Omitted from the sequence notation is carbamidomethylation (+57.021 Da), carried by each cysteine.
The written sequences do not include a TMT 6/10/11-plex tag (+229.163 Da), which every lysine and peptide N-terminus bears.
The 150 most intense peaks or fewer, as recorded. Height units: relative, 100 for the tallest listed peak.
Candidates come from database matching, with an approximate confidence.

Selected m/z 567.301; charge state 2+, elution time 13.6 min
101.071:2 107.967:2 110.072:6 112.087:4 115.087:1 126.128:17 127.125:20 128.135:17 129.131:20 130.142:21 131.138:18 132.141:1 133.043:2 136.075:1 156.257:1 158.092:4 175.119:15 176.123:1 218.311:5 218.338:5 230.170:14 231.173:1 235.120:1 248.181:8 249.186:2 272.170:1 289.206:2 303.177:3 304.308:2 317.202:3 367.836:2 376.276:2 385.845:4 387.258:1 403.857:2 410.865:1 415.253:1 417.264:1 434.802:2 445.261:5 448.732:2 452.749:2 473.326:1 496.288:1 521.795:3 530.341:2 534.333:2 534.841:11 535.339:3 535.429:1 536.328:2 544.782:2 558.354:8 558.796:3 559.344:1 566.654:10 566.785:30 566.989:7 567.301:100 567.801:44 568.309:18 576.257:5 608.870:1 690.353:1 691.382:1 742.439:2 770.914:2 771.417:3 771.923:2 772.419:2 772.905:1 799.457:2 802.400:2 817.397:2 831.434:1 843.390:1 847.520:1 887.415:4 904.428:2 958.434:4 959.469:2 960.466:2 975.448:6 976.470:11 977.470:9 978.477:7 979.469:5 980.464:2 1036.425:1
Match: SQLPSGCR
Estimated probability: 0.98
Other possibilities: none close
PTMs: only the fixed ones; Calculated monoisotopic mass: 1132.5862 Da; Matched intensity: 61%; Bond coverage: 6 of 7; Observed mass: 1132.587 Da
Marked peaks:
* 175.119 = y1 +R
* 576.257 = y5
* 817.397 = y7 +QL
* 317.202 = b1 +S
* 445.261 = b2 +Q
* 558.354 = b3 +L
* 742.439 = b5 +PS
* 799.457 = b6 +G
* 959.469 = b7 +C
* 158.092 = y1-NH3
* 289.206 = a1
* 417.264 = a2
* 530.341 = a3
* 558.796 = precursor-NH3++
* 567.301 = precursor++
* 101.071 = immonium Q
* 112.087 = immonium R-NH3
* 133.043 = immonium C(cam)
* 230.170 = intact tag
* 126.128 = tag reporter
* 127.125 = tag reporter
* 128.135 = tag reporter
* 129.131 = tag reporter
* 130.142 = tag reporter
* 131.138 = tag reporter
* 132.141 = tag reporter M+1
* 176.123 = y1 M+1
* 231.173 = intact tag M+1
* 567.801 = precursor++ M+1
* 960.466 = b7 M+1

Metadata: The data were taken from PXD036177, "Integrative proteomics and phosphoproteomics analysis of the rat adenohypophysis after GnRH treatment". The origin of the sample is Rattus norvegicus. Sample details: material: adenohypophysis; multiplexed conditions: negative control and GnRH (gonadorelin) treated. The digest was prepared with trypsin. For these measurements the instrument was Q Exactive HF and fragmentation was done by HCD.